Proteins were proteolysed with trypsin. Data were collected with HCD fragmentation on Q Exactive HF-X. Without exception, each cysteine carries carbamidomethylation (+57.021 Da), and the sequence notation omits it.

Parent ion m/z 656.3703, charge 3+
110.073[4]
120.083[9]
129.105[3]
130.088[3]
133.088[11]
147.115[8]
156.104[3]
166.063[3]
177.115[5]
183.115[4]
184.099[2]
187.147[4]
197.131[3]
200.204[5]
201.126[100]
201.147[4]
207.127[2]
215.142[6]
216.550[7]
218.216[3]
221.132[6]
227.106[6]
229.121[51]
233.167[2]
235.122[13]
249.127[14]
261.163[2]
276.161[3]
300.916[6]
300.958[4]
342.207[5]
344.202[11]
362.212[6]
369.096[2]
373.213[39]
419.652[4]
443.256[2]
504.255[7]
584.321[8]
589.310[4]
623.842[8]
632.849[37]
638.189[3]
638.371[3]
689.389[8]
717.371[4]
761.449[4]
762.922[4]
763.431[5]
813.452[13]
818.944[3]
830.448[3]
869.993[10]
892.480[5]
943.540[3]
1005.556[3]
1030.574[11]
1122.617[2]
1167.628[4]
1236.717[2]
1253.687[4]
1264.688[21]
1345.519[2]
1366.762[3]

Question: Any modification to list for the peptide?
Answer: No, none.

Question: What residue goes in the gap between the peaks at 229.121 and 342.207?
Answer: They sit 113.086 apart, and that matches leucine or isoleucine (L/I) (residue mass 113.084).

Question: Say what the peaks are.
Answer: y1 +K 147.115 | y2 +E 276.161 | y3 +P 373.213 | y4 +M 504.255 | y6 +NV 717.371 | y7 +L 830.448 | y8 +L 943.540 | y9 +S 1030.574 | y10 +H 1167.628 | y10^2 584.321 | y11 +P 1264.688 | y11^2 632.849 | y12^2 +L 689.389 | y13^2 +F 762.922 | y14^2 +T 813.452 | y15^2 +L 869.993 | b2 +DL 229.121 | b3 +L 342.207 | b4 +T 443.256 | y1-18 129.105 | y1-17 130.088 | y11-18^2 623.842 | a2 201.126 | int(LT-28) 187.147 | int(LT-18) 197.131 | int(PH-28) 207.127 | int(LT) 215.142 | int(TF-28) 221.132 | int(PE) 227.106 | int(FL-28) 233.167 | int(PH) 235.122 | int(TF) 249.127 | int(FL) 261.163 | int(LTF-18) 344.202 | int(LTF) 362.212 | Imm-H 110.073 | Imm-F 120.083 | y13^2+i 763.431

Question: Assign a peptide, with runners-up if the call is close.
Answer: DLLTFLPHSLLNVMPEK (almost certain)

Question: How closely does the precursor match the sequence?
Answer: By calculation the m/z is 656.3605, which means an error of +14.9 ppm.

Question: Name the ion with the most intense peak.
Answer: m/z 201.126: a2, the first 2 residues (DL), charge 1+, minus CO.

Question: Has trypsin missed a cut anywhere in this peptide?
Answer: No.

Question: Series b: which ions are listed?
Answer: b2, b3 and b4.